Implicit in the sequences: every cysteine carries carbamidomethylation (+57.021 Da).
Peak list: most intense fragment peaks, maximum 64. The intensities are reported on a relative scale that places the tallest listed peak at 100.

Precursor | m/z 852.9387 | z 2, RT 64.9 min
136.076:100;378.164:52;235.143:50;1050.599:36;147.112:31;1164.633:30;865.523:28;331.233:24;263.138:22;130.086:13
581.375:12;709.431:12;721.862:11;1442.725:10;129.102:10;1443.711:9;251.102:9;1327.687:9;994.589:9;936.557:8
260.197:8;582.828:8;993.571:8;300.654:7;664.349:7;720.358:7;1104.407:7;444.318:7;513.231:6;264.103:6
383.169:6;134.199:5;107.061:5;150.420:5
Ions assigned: 147.112 -> y1, 260.197 -> y2, 331.233 -> y3, 444.318 -> y4, 581.375 -> y5, 709.431 -> y6, 865.523 -> y8, 936.557 -> y9, 993.571 -> y10, 1050.599 -> y11, 1164.633 -> y12, 582.828 -> y12 2+, 1327.687 -> y13, 664.349 -> y13 2+, 1442.725 -> y14, 721.862 -> y14 2+, 263.138 -> b2, 378.164 -> b3, 129.102 -> y1-H2O, 130.086 -> y1-NH3, 235.143 -> a2, 136.076 -> Imm-Y
Call: YVDYNGGAGVQHIALK 99%
Error: -0.2 ppm; Share of listed intensity explained: 86%; Cleavages seen: 13 of 15; Source protein: 4-hydroxyphenylpyruvate dioxygenase (HPD, P32754); Position in protein: 255-270; Observed mass: 1703.863 Da; Order not fixed by the main ion series: Y1-V2, G9-V10

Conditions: Species sampled: Homo sapiens. Sample conditions: method: Q Exactive, LC-MS/MS. Tandem mass spectra were obtained by HCD.